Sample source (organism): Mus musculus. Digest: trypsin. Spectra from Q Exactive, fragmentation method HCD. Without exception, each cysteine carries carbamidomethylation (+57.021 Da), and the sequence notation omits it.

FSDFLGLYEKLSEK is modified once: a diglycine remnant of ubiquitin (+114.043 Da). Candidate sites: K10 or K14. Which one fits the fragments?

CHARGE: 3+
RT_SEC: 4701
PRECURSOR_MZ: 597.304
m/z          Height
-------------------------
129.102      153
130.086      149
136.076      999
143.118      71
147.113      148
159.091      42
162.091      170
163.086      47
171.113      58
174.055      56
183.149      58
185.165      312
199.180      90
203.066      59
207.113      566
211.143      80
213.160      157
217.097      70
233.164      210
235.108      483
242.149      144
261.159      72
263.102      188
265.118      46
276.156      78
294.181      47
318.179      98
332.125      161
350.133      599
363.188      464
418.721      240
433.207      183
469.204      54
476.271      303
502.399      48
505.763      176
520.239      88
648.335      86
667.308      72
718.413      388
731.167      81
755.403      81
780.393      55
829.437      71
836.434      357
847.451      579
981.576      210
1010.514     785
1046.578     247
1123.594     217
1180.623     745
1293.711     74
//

The site turns out to be K10: FSDFLGLYEK[GG]LSEK. Ion(s) y1 at 147.113, y3 at 363.188 and y4 at 476.271: match for K10, no match for K14.

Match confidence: 0.99
Peak labels: 147.113 (y1), 276.156 (y2), 363.188 (y3), 476.271 (y4), 718.413 (y5), 847.451 (y6), 1010.514 (y7), 505.763 (y7++), 1123.594 (y8), 1180.623 (y9), 1293.711 (y10), 235.108 (b2), 350.133 (b3), 667.308 (b6), 780.393 (b7), 129.102 (y1-H2O), 130.086 (y1-NH3), 829.437 (y6-H2O), 217.097 (b2-H2O), 332.125 (b3-H2O), 207.113 (a2), 143.118 (LG-CO internal), 171.113 (LG internal), 203.066 (SD internal), 233.164 (FL-CO internal), 261.159 (FL internal), 263.102 (DF internal), 318.179 (FLG internal), 433.207 (DFLG internal), 648.335 (LYEK[GG] internal), 136.076 (imm. Y)